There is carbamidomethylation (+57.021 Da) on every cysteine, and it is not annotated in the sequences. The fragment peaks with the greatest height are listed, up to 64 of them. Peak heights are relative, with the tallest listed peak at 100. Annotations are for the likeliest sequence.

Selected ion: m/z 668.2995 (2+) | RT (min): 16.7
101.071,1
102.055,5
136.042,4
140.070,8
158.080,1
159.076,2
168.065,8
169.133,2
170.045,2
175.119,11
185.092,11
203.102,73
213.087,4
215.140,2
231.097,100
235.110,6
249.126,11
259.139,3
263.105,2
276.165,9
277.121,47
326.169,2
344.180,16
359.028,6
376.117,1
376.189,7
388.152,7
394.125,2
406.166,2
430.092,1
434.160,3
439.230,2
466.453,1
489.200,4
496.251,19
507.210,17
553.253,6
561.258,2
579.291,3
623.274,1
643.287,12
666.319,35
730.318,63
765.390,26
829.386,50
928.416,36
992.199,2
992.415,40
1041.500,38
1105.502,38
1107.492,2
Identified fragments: 175.12 (y1 +R); 276.17 (y2 +T); 439.23 (y3 +Y); 496.25 (y4 +G); 643.29 (y5 +M(ox)); 730.32 (y6 +S); 829.39 (y7 +V); 992.42 (y8 +M(diox)); 1105.50 (y9 +L); 553.25 (y9 2+); 231.10 (b2 +TE); 344.18 (b3 +L); 507.21 (b4 +M(diox)); 259.14 (y2-NH3); 579.29 (y5-CH4SO); 666.32 (y6-CH4SO); 765.39 (y7-CH4SO); 928.42 (y8-CH4SO); 1041.50 (y9-CH4SO); 213.09 (b2-H2O); 326.17 (b3-H2O); 489.20 (b4-H2O); 203.10 (a2); 235.11 (M(diox)V-CO internal); 249.13 (LM(diox)-CO internal); 263.11 (M(diox)V internal); 277.12 (LM(diox) internal); 376.19 (LM(diox)V internal); 388.15 (ELM(diox)-H2O internal); 406.17 (ELM(diox) internal); 102.06 (E immonium)
Top candidate: TELM(diox)VSM(ox)GYTR
Confidence: 90%
Alternatives: none
Formula: C54H90N14O21S2; Intensity explained: 92%; Source protein: Serine/threonine-protein kinase MARK2 (MARK2, Q7KZI7); Position in protein: 329-339; Organism: Homo sapiens

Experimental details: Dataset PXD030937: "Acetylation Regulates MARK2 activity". The specimen is from Homo sapiens. Recorded for this sample: strain: 293A; material: immunopurified MARK2 gel band from transfected cells; genotype: MARK2-K82R (kinase inactive) overexpression. The proteins had been digested by trypsin. Acquisition details: instrument Q Exactive HF, fragmentation HCD.